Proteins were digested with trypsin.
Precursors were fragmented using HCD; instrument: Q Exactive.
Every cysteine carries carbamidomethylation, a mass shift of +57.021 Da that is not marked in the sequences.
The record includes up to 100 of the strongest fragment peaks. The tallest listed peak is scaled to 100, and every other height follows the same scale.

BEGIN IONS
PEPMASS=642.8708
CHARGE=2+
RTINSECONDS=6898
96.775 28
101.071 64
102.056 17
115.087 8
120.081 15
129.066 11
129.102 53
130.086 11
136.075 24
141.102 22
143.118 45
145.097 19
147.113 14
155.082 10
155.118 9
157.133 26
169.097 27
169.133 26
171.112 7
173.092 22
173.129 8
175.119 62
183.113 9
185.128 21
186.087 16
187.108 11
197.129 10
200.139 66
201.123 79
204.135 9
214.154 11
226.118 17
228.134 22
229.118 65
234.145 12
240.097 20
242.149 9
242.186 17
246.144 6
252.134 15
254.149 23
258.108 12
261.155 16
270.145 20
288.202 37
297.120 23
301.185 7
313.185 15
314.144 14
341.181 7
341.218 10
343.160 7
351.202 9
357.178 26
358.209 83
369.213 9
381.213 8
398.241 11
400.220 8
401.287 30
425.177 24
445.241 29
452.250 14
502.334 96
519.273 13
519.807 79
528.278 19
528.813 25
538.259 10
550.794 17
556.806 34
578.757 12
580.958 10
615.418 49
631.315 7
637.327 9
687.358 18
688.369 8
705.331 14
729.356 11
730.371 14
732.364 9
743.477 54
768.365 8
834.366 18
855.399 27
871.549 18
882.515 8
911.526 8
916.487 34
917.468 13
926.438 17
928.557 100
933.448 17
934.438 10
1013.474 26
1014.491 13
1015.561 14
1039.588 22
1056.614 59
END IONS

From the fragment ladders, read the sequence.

The neutral mass calculated from the precursor m/z 642.8708 and charge 2+ is 1283.727 Da.

Beginning at water plus a proton (19.018), read the y ions from the C-terminus:
y1 175.119: +156.101 = R
y2 288.202: +113.083 = L/I
y3 401.287: +113.085 = L/I
y4 502.334: +101.047 = T
y5 615.418: +113.084 = L/I
y6 743.477: +128.059 = Q
y8 928.557: +185.080 = a gap, perhaps A + N, or G + Q
y9 1056.614: +128.057 = Q
Gap between the last y ion and the whole peptide (MH+): 228.12 = a gap, perhaps D + L/I, or E + V

Here is the b series, read from the N-terminus and starting from a proton (1.007):
b2 229.118: +228.111 = a gap, perhaps D + L/I, or E + V, or M + P
b3 357.178: +128.060 = Q

What the steps support is [228.111 Da]Q[185.080 Da]QLTLLR; they leave the rest open. Any L could be I.

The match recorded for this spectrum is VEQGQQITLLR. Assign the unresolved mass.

228.111 Da is VE, whose residues add up to 228.111.
185.080 Da is GQ, whose residues add up to 185.080.
The peptide's calculated mass is 1283.720 Da.

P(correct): 90%
Fragment annotation: {"y1": 175.12, "y2": 288.20, "y3": 401.29, "y4": 502.33, "y5": 615.42, "y6": 743.48, "y8": 928.56, "y9": 1056.61, "y9²⁺": 528.81, "b2": 229.12, "b3": 357.18, "y8-NH3": 911.53, "y9-NH3": 1039.59, "y9-H2O²⁺": 519.81, "a2": 201.12, "internal QGQ": 314.14, "immonium Q": 101.07, "immonium E": 102.06}